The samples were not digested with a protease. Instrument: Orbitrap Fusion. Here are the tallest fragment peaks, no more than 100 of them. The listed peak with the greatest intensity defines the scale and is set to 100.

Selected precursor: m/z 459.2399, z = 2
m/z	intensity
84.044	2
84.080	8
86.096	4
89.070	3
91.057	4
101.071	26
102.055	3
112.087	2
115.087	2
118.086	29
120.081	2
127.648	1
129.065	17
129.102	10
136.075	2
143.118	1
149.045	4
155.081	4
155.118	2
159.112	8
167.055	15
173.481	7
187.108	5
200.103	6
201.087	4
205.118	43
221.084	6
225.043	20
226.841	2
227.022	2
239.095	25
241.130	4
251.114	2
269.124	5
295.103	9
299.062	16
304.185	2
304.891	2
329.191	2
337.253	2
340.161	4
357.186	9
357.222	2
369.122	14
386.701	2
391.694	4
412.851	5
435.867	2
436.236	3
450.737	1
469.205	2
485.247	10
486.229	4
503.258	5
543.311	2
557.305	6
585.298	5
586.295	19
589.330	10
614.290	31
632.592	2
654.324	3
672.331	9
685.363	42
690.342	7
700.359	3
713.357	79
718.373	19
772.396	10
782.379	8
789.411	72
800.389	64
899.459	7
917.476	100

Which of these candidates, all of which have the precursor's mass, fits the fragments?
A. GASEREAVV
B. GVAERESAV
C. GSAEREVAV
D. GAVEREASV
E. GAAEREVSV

Best fit: E

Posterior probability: 0.99
Peak labels:
84.044 → imm. E-H2O
101.071 → a_2
102.055 → imm. E
112.087 → imm. R-NH3
118.086 → y_1
129.065 → b_2
187.108 → y_2-H2O
200.103 → b_3
201.087 → int AE
205.118 → y_2
304.185 → y_3
357.186 → b_7++
391.694 → b_8-H2O++
485.247 → b_5
486.229 → int AERE
586.295 → a_6
589.330 → y_5
614.290 → b_6
685.363 → a_7
700.359 → y_6-H2O
713.357 → b_7
718.373 → y_6
772.396 → a_8
782.379 → b_8-H2O
789.411 → y_7
800.389 → b_8